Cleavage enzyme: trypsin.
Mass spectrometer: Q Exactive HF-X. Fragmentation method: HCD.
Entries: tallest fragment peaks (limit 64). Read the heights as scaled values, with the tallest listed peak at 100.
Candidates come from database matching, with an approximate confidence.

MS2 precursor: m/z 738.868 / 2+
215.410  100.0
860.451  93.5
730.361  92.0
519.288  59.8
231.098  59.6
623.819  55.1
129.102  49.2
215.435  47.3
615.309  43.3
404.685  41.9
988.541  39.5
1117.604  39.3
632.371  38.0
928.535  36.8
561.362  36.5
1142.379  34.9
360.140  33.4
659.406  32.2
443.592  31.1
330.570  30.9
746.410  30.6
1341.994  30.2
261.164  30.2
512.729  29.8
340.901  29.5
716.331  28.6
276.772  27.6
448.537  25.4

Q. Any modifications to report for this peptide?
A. No, there is none to report.

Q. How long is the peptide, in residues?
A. 13 residues.

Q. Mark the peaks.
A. 519.288 -> y5+, 632.371 -> y6+, 746.410 -> y7+, 860.451 -> y8+, 988.541 -> y9+, 1117.604 -> y10+, 623.819 -> y11++, 231.098 -> b2+, 360.140 -> b3+, 615.309 -> y11-NH3++, 730.361 -> precursor-NH3++

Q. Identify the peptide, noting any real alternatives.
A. TEEEKNNIGSSIR
Assignment confidence: very high

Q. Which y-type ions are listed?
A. y5, y6, y7, y8, y9, y10 and y11.

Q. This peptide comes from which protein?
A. Structure-specific endonuclease subunit SLX4 (SLX4, Q12098), residues 527 to 539.

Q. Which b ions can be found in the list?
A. b2 and b3.